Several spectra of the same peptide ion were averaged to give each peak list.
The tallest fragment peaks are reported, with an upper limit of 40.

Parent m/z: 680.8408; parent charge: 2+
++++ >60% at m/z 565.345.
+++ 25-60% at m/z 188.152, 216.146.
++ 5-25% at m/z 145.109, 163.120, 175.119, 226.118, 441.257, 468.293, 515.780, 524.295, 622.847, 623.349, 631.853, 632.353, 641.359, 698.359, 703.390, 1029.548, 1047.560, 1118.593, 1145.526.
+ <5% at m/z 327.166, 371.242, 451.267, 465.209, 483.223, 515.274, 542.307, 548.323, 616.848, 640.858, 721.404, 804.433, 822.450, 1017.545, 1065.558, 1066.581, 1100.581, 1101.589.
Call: [iTRAQ4plex]-APQTSS[Phospho]PPPVR (85%); alternatively [iTRAQ4plex]-APQTS[Phospho]SPPPVR (15%)
Localization is not certain.
PTMs: an iTRAQ 4-plex tag on the N-terminus and phosphorylation on S6
Calculated monoisotopic mass: 1359.6670 Da
Share of listed intensity explained: 70%
Source protein: Serine/arginine repetitive matrix protein 1 (Srrm1, Q52KI8)
Annotated peaks, assuming the first:
  565.345 y5
  188.152 a1
  216.146 b1
  145.109 cleaved tag
  698.359 b6-H3PO4
  1047.560 y10-H3PO4
  226.118 internal-PQ
  175.119 y1
  441.257 b3
  631.853 prec-H3PO4^2
  524.295 b4-H2O
  468.293 y4
  1145.526 y10
  327.166 internal-PQT
  548.323 y5-NH3
  451.267 y4-NH3
  822.450 y8-H3PO4
  371.242 y3
  721.404 y7-H3PO4
  542.307 b4

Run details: The biological source of the sample is Mus musculus. The experiment used HCD for fragmentation.